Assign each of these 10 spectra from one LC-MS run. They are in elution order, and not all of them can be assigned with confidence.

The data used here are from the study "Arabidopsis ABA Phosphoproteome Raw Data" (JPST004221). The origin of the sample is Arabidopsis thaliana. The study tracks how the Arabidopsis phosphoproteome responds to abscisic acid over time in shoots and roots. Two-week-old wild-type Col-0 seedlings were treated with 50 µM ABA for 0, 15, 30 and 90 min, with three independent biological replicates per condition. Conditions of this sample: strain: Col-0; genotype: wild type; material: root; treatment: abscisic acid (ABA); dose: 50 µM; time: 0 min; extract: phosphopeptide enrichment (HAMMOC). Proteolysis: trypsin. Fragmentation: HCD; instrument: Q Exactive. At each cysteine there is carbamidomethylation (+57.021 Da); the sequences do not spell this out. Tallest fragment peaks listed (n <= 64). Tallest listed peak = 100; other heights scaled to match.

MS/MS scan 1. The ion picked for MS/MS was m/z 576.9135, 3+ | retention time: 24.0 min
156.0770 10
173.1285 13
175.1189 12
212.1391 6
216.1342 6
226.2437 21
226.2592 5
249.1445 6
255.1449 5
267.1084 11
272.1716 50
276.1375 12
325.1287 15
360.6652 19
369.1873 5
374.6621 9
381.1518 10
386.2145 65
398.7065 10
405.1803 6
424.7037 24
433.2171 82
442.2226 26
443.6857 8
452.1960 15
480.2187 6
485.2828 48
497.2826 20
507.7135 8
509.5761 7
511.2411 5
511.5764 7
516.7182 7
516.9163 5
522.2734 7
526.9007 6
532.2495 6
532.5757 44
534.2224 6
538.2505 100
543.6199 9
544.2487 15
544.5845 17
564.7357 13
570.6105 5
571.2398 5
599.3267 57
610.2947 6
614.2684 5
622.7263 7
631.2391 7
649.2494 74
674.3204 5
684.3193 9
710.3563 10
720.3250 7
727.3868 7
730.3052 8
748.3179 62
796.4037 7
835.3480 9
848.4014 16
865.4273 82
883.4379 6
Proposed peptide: M[Oxidation]KEEDVSS[Phospho]QNVNPR [0.99]
PTMs: oxidation on M1 and phosphorylation on S8
Intensity explained: 50%
Measured neutral mass: 1727.719 Da
Marked peaks:
156.0770 10 n/a
173.1285 13 n/a
175.1189 12 y1
212.1391 6 b2-64
216.1342 6 n/a
226.2437 21 n/a
226.2592 5 n/a
249.1445 6 n/a
255.1449 5 y2-17
267.1084 11 n/a
272.1716 50 y2
276.1375 12 b2
325.1287 15 b5^2
360.6652 19 n/a
369.1873 5 y3-17
374.6621 9 b6^2
381.1518 10 n/a
386.2145 65 y3
398.7065 10 y7-98^2
405.1803 6 b3
424.7037 24 n/a
433.2171 82 n/a
442.2226 26 y8-98^2
443.6857 8 n/a
452.1960 15 n/a
480.2187 6 n/a
485.2828 48 y4
497.2826 20 n/a
507.7135 8 n/a
509.5761 7 n/a
511.2411 5 n/a
511.5764 7 n/a
516.7182 7 b9-98^2
516.9163 5 n/a
522.2734 7 n/a
526.9007 6 n/a
532.2495 6 n/a
532.5757 44 n/a
534.2224 6 b4
538.2505 100 n/a
543.6199 9 n/a
544.2487 15 precursor-98^3
544.5845 17 precursor-98^3+i
564.7357 13 n/a
570.6105 5 n/a
571.2398 5 precursor-17^3
599.3267 57 y5
610.2947 6 n/a
614.2684 5 n/a
622.7263 7 b10^2
631.2391 7 b5-18
649.2494 74 b5
674.3204 5 n/a
684.3193 9 b6-64
710.3563 10 y6-17
720.3250 7 a6
727.3868 7 y6
730.3052 8 b6-18
748.3179 62 b6
796.4037 7 y7-98
835.3480 9 b7
848.4014 16 n/a
865.4273 82 n/a
883.4379 6 y8-98

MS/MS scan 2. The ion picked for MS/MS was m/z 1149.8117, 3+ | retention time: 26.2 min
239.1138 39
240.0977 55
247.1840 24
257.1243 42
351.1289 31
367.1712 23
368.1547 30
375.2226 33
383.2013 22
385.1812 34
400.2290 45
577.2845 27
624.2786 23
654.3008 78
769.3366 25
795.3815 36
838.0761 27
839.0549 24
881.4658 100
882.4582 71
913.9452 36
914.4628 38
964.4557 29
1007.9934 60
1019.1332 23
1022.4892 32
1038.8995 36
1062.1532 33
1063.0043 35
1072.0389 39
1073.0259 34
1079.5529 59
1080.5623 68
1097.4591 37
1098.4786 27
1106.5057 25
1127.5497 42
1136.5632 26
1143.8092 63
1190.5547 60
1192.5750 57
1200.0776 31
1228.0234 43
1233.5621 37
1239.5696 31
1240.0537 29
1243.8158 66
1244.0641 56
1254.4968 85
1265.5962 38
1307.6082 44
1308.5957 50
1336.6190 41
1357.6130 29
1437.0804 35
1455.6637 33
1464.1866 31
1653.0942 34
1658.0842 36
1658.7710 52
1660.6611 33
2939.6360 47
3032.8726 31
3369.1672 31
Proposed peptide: KEESTSSEDSSSPTDESQNDGSAEKEESDEVK [0.60] / something else [0.40]
Measured neutral mass: 3446.413 Da
Marked peaks:
239.1138 39 n/a
240.0977 55 n/a
247.1840 24 n/a
257.1243 42 n/a
351.1289 31 n/a
367.1712 23 n/a
368.1547 30 n/a
375.2226 33 y3
383.2013 22 n/a
385.1812 34 n/a
400.2290 45 n/a
577.2845 27 y5
624.2786 23 n/a
654.3008 78 y12^2
769.3366 25 n/a
795.3815 36 n/a
838.0761 27 n/a
839.0549 24 n/a
881.4658 100 n/a
882.4582 71 n/a
913.9452 36 n/a
914.4628 38 n/a
964.4557 29 n/a
1007.9934 60 n/a
1019.1332 23 n/a
1022.4892 32 n/a
1038.8995 36 n/a
1062.1532 33 n/a
1063.0043 35 n/a
1072.0389 39 n/a
1073.0259 34 n/a
1079.5529 59 n/a
1080.5623 68 n/a
1097.4591 37 y20^2
1098.4786 27 n/a
1106.5057 25 n/a
1127.5497 42 n/a
1136.5632 26 n/a
1143.8092 63 precursor-18^3
1190.5547 60 n/a
1192.5750 57 n/a
1200.0776 31 n/a
1228.0234 43 y23^2
1233.5621 37 y11-17
1239.5696 31 n/a
1240.0537 29 n/a
1243.8158 66 n/a
1244.0641 56 n/a
1254.4968 85 b12
1265.5962 38 n/a
1307.6082 44 y12
1308.5957 50 n/a
1336.6190 41 n/a
1357.6130 29 n/a
1437.0804 35 y27^2
1455.6637 33 n/a
1464.1866 31 n/a
1653.0942 34 n/a
1658.0842 36 n/a
1658.7710 52 n/a
1660.6611 33 n/a
2939.6360 47 n/a
3032.8726 31 n/a
3369.1672 31 n/a

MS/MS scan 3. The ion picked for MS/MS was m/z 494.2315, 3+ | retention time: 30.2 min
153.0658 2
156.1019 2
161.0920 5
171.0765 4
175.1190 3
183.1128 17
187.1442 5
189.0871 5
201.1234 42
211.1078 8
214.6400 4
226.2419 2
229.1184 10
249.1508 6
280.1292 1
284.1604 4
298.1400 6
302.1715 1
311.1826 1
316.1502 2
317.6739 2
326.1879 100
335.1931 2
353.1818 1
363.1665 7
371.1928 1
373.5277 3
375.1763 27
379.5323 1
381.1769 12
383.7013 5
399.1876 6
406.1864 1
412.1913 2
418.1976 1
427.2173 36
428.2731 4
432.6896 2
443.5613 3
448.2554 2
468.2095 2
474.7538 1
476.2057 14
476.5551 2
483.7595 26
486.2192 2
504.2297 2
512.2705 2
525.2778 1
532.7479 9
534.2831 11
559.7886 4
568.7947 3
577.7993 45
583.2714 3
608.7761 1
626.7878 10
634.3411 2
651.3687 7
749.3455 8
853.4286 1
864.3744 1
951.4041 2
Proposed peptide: EVSTLSDPGS[Phospho]PRR [0.99]
PTMs: phosphorylation on S10
Intensity explained: 83%
Measured neutral mass: 1479.673 Da
Marked peaks:
153.0658 2 n/a
156.1019 2 n/a
161.0920 5 int(ST-28)
171.0765 4 int(ST-18)
175.1190 3 y1
183.1128 17 n/a
187.1442 5 n/a
189.0871 5 int(ST)
201.1234 42 a2
211.1078 8 b2-18
214.6400 4 y3^2
226.2419 2 n/a
229.1184 10 b2
249.1508 6 y4-98^2
280.1292 1 n/a
284.1604 4 int(STL-18)
298.1400 6 y4^2
302.1715 1 int(STL)
311.1826 1 n/a
316.1502 2 b3
317.6739 2 n/a
326.1879 100 y6-98^2
335.1931 2 n/a
353.1818 1 n/a
363.1665 7 n/a
371.1928 1 n/a
373.5277 3 n/a
375.1763 27 y6^2
379.5323 1 n/a
381.1769 12 n/a
383.7013 5 y7-98^2
399.1876 6 b4-18
406.1864 1 n/a
412.1913 2 n/a
418.1976 1 y11^3
427.2173 36 y8-98^2
428.2731 4 y3
432.6896 2 y7^2
443.5613 3 n/a
448.2554 2 n/a
468.2095 2 n/a
474.7538 1 n/a
476.2057 14 y8^2
476.5551 2 n/a
483.7595 26 y9-98^2
486.2192 2 n/a
504.2297 2 n/a
512.2705 2 b5-18
525.2778 1 n/a
532.7479 9 y9^2
534.2831 11 y10-98^2
559.7886 4 n/a
568.7947 3 n/a
577.7993 45 y11-98^2
583.2714 3 y10^2
608.7761 1 n/a
626.7878 10 y11^2
634.3411 2 n/a
651.3687 7 y6-98
749.3455 8 y6
853.4286 1 y8-98
864.3744 1 y7
951.4041 2 y8

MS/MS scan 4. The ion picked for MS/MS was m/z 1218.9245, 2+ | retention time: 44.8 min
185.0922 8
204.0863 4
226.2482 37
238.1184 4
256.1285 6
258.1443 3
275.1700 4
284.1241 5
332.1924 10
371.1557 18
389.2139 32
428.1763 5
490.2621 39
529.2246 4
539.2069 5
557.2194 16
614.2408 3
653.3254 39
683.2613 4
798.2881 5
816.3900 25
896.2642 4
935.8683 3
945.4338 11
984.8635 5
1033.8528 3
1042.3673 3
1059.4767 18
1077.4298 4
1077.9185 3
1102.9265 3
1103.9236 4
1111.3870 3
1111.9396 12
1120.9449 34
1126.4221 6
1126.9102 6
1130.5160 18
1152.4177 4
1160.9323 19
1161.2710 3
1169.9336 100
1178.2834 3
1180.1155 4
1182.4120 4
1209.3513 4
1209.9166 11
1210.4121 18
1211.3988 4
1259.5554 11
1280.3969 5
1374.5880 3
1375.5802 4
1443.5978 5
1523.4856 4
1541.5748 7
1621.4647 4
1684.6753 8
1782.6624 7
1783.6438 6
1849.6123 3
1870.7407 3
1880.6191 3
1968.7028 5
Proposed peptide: SPADGEGS[Phospho]DS[Phospho]DEANEYYTGGQK [0.99]
PTMs: phosphorylation on S8 and phosphorylation on S10
Intensity explained: 75%
Measured neutral mass: 2435.834 Da
Marked peaks:
185.0922 8 b2
204.0863 4 n/a
226.2482 37 n/a
238.1184 4 b3-18
256.1285 6 b3
258.1443 3 y2-17
275.1700 4 y2
284.1241 5 int(PAD)
332.1924 10 y3
371.1557 18 b4
389.2139 32 y4
428.1763 5 b5
490.2621 39 y5
529.2246 4 a6
539.2069 5 b6-18
557.2194 16 b6
614.2408 3 b7
653.3254 39 y6
683.2613 4 b8-98
798.2881 5 b9-98
816.3900 25 y7
896.2642 4 b9
935.8683 3 n/a
945.4338 11 y8
984.8635 5 y18-98^2
1033.8528 3 y18^2
1042.3673 3 y19-98^2
1059.4767 18 y9
1077.4298 4 n/a
1077.9185 3 n/a
1102.9265 3 n/a
1103.9236 4 n/a
1111.3870 3 n/a
1111.9396 12 n/a
1120.9449 34 n/a
1126.4221 6 y21-98^2
1126.9102 6 n/a
1130.5160 18 y10
1152.4177 4 n/a
1160.9323 19 n/a
1161.2710 3 n/a
1169.9336 100 precursor-98^2
1178.2834 3 b11
1180.1155 4 n/a
1182.4120 4 n/a
1209.3513 4 b12-98
1209.9166 11 precursor-18^2
1210.4121 18 precursor-17^2
1211.3988 4 n/a
1259.5554 11 y11
1280.3969 5 b13-98
1374.5880 3 y12
1375.5802 4 y12+i
1443.5978 5 y13-98
1523.4856 4 b15-98
1541.5748 7 y13
1621.4647 4 b15
1684.6753 8 n/a
1782.6624 7 y16-98
1783.6438 6 n/a
1849.6123 3 b17-98
1870.7407 3 n/a
1880.6191 3 y16
1968.7028 5 y18-98

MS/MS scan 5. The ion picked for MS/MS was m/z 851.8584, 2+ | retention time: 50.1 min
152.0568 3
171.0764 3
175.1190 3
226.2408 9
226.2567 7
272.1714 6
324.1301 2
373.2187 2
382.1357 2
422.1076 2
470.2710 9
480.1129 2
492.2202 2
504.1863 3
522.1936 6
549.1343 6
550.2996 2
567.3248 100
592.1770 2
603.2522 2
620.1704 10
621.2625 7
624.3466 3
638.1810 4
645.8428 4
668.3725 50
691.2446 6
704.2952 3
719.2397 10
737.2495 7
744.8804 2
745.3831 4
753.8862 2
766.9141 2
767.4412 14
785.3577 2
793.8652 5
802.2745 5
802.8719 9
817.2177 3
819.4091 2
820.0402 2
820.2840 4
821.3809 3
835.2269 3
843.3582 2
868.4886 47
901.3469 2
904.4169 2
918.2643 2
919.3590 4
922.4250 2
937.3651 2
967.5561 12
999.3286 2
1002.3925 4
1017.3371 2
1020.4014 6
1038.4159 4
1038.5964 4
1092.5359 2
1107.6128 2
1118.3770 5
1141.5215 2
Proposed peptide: ES[Phospho]SGGS[Phospho]AVTVTPPPTR [0.45] / ESS[Phospho]GGS[Phospho]AVTVTPPPTR [0.40] / ES[Phospho]S[Phospho]GGSAVTVTPPPTR [0.10]
Protein match: (thale cress) hypothetical protein (At3g05850, A0A384KT86)
Measured neutral mass: 1701.702 Da
Marked peaks, assuming the first:
152.0568 3 n/a
171.0764 3 n/a
175.1190 3 y1
226.2408 9 n/a
226.2567 7 n/a
272.1714 6 n/a
324.1301 2 n/a
373.2187 2 y3
382.1357 2 n/a
422.1076 2 n/a
470.2710 9 y4
480.1129 2 b5-18
492.2202 2 n/a
504.1863 3 n/a
522.1936 6 n/a
549.1343 6 n/a
550.2996 2 y5-17
567.3248 100 y5
592.1770 2 n/a
603.2522 2 n/a
620.1704 10 n/a
621.2625 7 n/a
624.3466 3 n/a
638.1810 4 b7-98
645.8428 4 n/a
668.3725 50 y6
691.2446 6 n/a
704.2952 3 n/a
719.2397 10 n/a
737.2495 7 b8-98
744.8804 2 n/a
745.3831 4 n/a
753.8862 2 n/a
766.9141 2 n/a
767.4412 14 y7
785.3577 2 n/a
793.8652 5 n/a
802.2745 5 n/a
802.8719 9 precursor-98^2
817.2177 3 b8-18
819.4091 2 n/a
820.0402 2 n/a
820.2840 4 n/a
821.3809 3 n/a
835.2269 3 b8
843.3582 2 n/a
868.4886 47 y8
901.3469 2 n/a
904.4169 2 n/a
918.2643 2 b9-18
919.3590 4 n/a
922.4250 2 n/a
937.3651 2 b10-98
967.5561 12 y9
999.3286 2 n/a
1002.3925 4 n/a
1017.3371 2 b10-18
1020.4014 6 n/a
1038.4159 4 b11-98
1038.5964 4 y10
1092.5359 2 n/a
1107.6128 2 y11-98
1118.3770 5 b11-18
1141.5215 2 n/a

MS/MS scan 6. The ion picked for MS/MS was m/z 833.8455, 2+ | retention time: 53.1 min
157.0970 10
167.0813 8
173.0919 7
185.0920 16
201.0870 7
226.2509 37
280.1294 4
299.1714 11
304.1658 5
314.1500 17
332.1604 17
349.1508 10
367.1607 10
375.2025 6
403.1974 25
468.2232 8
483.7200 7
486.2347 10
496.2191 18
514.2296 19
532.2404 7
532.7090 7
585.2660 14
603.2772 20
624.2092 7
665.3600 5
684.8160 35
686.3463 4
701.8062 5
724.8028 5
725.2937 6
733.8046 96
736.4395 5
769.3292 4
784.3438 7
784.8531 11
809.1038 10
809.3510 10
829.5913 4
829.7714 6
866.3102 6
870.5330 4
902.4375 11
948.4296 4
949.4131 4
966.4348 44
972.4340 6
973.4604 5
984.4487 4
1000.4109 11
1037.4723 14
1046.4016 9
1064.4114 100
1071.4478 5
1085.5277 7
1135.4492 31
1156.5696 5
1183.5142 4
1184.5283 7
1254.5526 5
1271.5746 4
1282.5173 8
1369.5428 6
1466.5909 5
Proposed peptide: EAPSFAPTNQYM[Oxidation]S[Phospho]K [0.99]
PTMs: oxidation on M12 and phosphorylation on S13
Intensity explained: 73%
Measured neutral mass: 1665.676 Da
Marked peaks:
157.0970 10 int(PS-28)
167.0813 8 int(PS-18)
173.0919 7 a2
185.0920 16 int(PS)
201.0870 7 b2
226.2509 37 n/a
280.1294 4 b3-18
299.1714 11 n/a
304.1658 5 n/a
314.1500 17 int(PSF-18)
332.1604 17 int(PSF)
349.1508 10 n/a
367.1607 10 b4-18
375.2025 6 n/a
403.1974 25 int(APSF)
468.2232 8 n/a
483.7200 7 y8-98^2
486.2347 10 n/a
496.2191 18 n/a
514.2296 19 b5-18
532.2404 7 b5
532.7090 7 y8^2
585.2660 14 b6-18
603.2772 20 b6
624.2092 7 y4
665.3600 5 n/a
684.8160 35 y12-98^2
686.3463 4 n/a
701.8062 5 y12-64^2
724.8028 5 y12-18^2
725.2937 6 y12-17^2
733.8046 96 y12^2
736.4395 5 n/a
769.3292 4 y13^2
784.3438 7 n/a
784.8531 11 precursor-98^2
809.1038 10 n/a
809.3510 10 n/a
829.5913 4 n/a
829.7714 6 n/a
866.3102 6 y6
870.5330 4 n/a
902.4375 11 n/a
948.4296 4 n/a
949.4131 4 n/a
966.4348 44 y8-98
972.4340 6 n/a
973.4604 5 n/a
984.4487 4 n/a
1000.4109 11 y8-64
1037.4723 14 y9-98
1046.4016 9 y8-18
1064.4114 100 y8
1071.4478 5 y9-64
1085.5277 7 n/a
1135.4492 31 y9
1156.5696 5 n/a
1183.5142 4 n/a
1184.5283 7 n/a
1254.5526 5 n/a
1271.5746 4 y11-98
1282.5173 8 y10
1369.5428 6 y11
1466.5909 5 y12

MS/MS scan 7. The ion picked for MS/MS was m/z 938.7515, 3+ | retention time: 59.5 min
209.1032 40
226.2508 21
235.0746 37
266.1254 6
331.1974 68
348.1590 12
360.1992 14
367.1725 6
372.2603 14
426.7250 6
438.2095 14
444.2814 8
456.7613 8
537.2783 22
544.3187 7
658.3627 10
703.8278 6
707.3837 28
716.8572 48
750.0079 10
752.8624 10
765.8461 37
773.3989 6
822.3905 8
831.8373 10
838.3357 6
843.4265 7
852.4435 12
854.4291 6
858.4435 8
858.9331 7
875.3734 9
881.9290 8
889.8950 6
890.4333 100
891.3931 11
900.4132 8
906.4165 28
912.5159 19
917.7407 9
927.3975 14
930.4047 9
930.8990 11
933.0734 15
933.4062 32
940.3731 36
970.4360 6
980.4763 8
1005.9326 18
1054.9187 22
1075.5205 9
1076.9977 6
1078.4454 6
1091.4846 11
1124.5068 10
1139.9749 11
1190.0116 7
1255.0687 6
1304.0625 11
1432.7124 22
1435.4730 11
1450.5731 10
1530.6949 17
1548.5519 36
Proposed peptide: TSGDETANVSS[Phospho]PSM[Oxidation]AEELPEQSVPKK [0.45] / TSGDETANVS[Phospho]SPSM[Oxidation]AEELPEQSVPKK [0.10] / something else [0.45]
Measured neutral mass: 2813.233 Da
Marked peaks, assuming the first:
209.1032 40 n/a
226.2508 21 n/a
235.0746 37 n/a
266.1254 6 n/a
331.1974 68 n/a
348.1590 12 n/a
360.1992 14 n/a
367.1725 6 n/a
372.2603 14 y3
426.7250 6 n/a
438.2095 14 n/a
444.2814 8 n/a
456.7613 8 y8^2
537.2783 22 n/a
544.3187 7 n/a
658.3627 10 n/a
703.8278 6 n/a
707.3837 28 n/a
716.8572 48 n/a
750.0079 10 n/a
752.8624 10 n/a
765.8461 37 n/a
773.3989 6 n/a
822.3905 8 n/a
831.8373 10 n/a
838.3357 6 n/a
843.4265 7 y15^2
852.4435 12 n/a
854.4291 6 n/a
858.4435 8 n/a
858.9331 7 n/a
875.3734 9 b9
881.9290 8 n/a
889.8950 6 n/a
890.4333 100 n/a
891.3931 11 n/a
900.4132 8 n/a
906.4165 28 n/a
912.5159 19 y8
917.7407 9 n/a
927.3975 14 n/a
930.4047 9 n/a
930.8990 11 n/a
933.0734 15 precursor-17^3
933.4062 32 precursor-17^3+i
940.3731 36 n/a
970.4360 6 y17^2
980.4763 8 n/a
1005.9326 18 n/a
1054.9187 22 n/a
1075.5205 9 n/a
1076.9977 6 y19^2
1078.4454 6 n/a
1091.4846 11 n/a
1124.5068 10 n/a
1139.9749 11 n/a
1190.0116 7 n/a
1255.0687 6 n/a
1304.0625 11 n/a
1432.7124 22 n/a
1435.4730 11 n/a
1450.5731 10 n/a
1530.6949 17 n/a
1548.5519 36 n/a

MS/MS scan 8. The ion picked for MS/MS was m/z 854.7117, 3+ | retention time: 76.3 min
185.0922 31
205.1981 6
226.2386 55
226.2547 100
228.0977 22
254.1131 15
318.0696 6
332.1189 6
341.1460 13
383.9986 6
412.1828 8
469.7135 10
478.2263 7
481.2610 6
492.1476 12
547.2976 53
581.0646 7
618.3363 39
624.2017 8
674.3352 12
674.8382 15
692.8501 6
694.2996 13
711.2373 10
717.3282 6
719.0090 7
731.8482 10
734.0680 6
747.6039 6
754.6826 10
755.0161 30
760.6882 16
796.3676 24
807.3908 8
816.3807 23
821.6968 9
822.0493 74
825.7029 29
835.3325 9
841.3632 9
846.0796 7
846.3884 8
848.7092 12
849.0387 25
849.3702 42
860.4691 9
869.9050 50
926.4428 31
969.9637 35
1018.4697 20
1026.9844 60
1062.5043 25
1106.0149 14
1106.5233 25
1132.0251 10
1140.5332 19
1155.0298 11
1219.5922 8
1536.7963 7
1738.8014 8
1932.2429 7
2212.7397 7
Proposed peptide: SPS[Phospho]SANSLFEDQEETNKAPFQR [0.95]
PTMs: phosphorylation on S3
Intensity explained: 63%
Measured neutral mass: 2561.113 Da
Marked peaks:
185.0922 31 b2
205.1981 6 n/a
226.2386 55 n/a
226.2547 100 n/a
228.0977 22 n/a
254.1131 15 b3-98
318.0696 6 n/a
332.1189 6 n/a
341.1460 13 b4-98
383.9986 6 n/a
412.1828 8 b5-98
469.7135 10 n/a
478.2263 7 n/a
481.2610 6 y8^2
492.1476 12 b5-18
547.2976 53 y4
581.0646 7 n/a
618.3363 39 y5
624.2017 8 b6
674.3352 12 y11^2
674.8382 15 y11^2+i
692.8501 6 n/a
694.2996 13 n/a
711.2373 10 b7
717.3282 6 n/a
719.0090 7 n/a
731.8482 10 y12^2
734.0680 6 n/a
747.6039 6 n/a
754.6826 10 n/a
755.0161 30 n/a
760.6882 16 n/a
796.3676 24 y13^2
807.3908 8 n/a
816.3807 23 n/a
821.6968 9 n/a
822.0493 74 precursor-98^3
825.7029 29 y21^3
835.3325 9 n/a
841.3632 9 n/a
846.0796 7 n/a
846.3884 8 n/a
848.7092 12 precursor-18^3
849.0387 25 precursor-17^3
849.3702 42 precursor-17^3+i
860.4691 9 y7
869.9050 50 y14^2
926.4428 31 y15^2
969.9637 35 y16^2
1018.4697 20 y17-17^2
1026.9844 60 y17^2
1062.5043 25 y18^2
1106.0149 14 y19^2
1106.5233 25 y19^2+i
1132.0251 10 n/a
1140.5332 19 y20-98^2
1155.0298 11 n/a
1219.5922 8 y10
1536.7963 7 n/a
1738.8014 8 y14
1932.2429 7 n/a
2212.7397 7 n/a

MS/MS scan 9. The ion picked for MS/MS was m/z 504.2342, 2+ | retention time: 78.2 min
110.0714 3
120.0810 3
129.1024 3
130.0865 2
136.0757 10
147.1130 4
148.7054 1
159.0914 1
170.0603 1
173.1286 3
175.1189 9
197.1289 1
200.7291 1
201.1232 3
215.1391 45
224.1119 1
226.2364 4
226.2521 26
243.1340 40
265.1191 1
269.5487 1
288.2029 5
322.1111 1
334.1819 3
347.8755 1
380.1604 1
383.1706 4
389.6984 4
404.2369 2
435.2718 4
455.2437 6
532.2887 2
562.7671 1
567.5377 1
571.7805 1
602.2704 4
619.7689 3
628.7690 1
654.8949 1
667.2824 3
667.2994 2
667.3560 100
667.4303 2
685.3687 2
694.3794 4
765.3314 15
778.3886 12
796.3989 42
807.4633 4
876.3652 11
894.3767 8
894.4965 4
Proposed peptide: IEYS[Phospho]FLR [0.99]
PTMs: phosphorylation on S4
Intensity explained: 74%
Measured neutral mass: 1006.454 Da
Marked peaks:
110.0714 3 n/a
120.0810 3 imm(F)
129.1024 3 n/a
130.0865 2 n/a
136.0757 10 imm(Y)
147.1130 4 n/a
148.7054 1 n/a
159.0914 1 n/a
170.0603 1 n/a
173.1286 3 n/a
175.1189 9 y1
197.1289 1 n/a
200.7291 1 n/a
201.1232 3 n/a
215.1391 45 a2
224.1119 1 n/a
226.2364 4 n/a
226.2521 26 n/a
243.1340 40 b2
265.1191 1 n/a
269.5487 1 n/a
288.2029 5 y2
322.1111 1 n/a
334.1819 3 y5-98^2
347.8755 1 n/a
380.1604 1 n/a
383.1706 4 y5^2
389.6984 4 n/a
404.2369 2 n/a
435.2718 4 y3
455.2437 6 precursor-98^2
532.2887 2 n/a
562.7671 1 n/a
567.5377 1 n/a
571.7805 1 n/a
602.2704 4 y4
619.7689 3 n/a
628.7690 1 n/a
654.8949 1 n/a
667.2824 3 n/a
667.2994 2 n/a
667.3560 100 y5-98
667.4303 2 n/a
685.3687 2 n/a
694.3794 4 n/a
765.3314 15 y5
778.3886 12 n/a
796.3989 42 y6-98
807.4633 4 n/a
876.3652 11 y6-18
894.3767 8 y6
894.4965 4 n/a

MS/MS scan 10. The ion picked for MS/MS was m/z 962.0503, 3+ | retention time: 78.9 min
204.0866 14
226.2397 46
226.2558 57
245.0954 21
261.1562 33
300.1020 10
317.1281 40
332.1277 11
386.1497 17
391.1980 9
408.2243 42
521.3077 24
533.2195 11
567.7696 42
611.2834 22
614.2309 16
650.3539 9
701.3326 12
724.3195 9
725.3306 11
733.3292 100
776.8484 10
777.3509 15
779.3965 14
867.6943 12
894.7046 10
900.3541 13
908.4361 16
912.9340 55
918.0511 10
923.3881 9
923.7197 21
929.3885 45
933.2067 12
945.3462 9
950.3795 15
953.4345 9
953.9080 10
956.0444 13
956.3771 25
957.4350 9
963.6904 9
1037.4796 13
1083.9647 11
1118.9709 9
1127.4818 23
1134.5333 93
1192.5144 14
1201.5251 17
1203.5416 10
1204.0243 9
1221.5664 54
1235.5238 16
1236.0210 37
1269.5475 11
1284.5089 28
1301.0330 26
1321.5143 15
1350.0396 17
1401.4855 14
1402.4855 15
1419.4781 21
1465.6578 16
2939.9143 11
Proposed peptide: NAMS[Phospho]FSSTDHSSSPM[Oxidation]SPEEEEIFNK [0.65] / NAMSFS[Phospho]STDHSSSPM[Oxidation]SPEEEEIFNK [0.25] / NAMSFSSTDHS[Phospho]SSPM[Oxidation]SPEEEEIFNK [0.05]
Measured neutral mass: 2883.129 Da
Marked peaks, assuming the first:
204.0866 14 n/a
226.2397 46 n/a
226.2558 57 n/a
245.0954 21 int(PM[Oxidation])
261.1562 33 y2
300.1020 10 b3-17
317.1281 40 b3
332.1277 11 int(SPM[Oxidation])
386.1497 17 b4-98
391.1980 9 y3-17
408.2243 42 y3
521.3077 24 y4
533.2195 11 b5-98
567.7696 42 y9^2
611.2834 22 y10^2
614.2309 16 int(PEEEE)
650.3539 9 y5
701.3326 12 y12-64^2
724.3195 9 y12-18^2
725.3306 11 n/a
733.3292 100 y12^2
776.8484 10 y13^2
777.3509 15 y13^2+i
779.3965 14 y6
867.6943 12 n/a
894.7046 10 n/a
900.3541 13 y23^3
908.4361 16 y7
912.9340 55 n/a
918.0511 10 n/a
923.3881 9 n/a
923.7197 21 n/a
929.3885 45 precursor-98^3
933.2067 12 n/a
945.3462 9 n/a
950.3795 15 n/a
953.4345 9 n/a
953.9080 10 n/a
956.0444 13 precursor-18^3
956.3771 25 precursor-17^3
957.4350 9 n/a
963.6904 9 n/a
1037.4796 13 y8
1083.9647 11 y19^2
1118.9709 9 y20-17^2
1127.4818 23 y20^2
1134.5333 93 y9
1192.5144 14 y21-17^2
1201.5251 17 n/a
1203.5416 10 y10-18
1204.0243 9 n/a
1221.5664 54 y10
1235.5238 16 y22-98^2
1236.0210 37 y22-98^2+i
1269.5475 11 n/a
1284.5089 28 y22^2
1301.0330 26 y23-98^2
1321.5143 15 b13-98
1350.0396 17 y23^2
1401.4855 14 b13-18
1402.4855 15 b13-18+i
1419.4781 21 b13
1465.6578 16 y12
2939.9143 11 n/a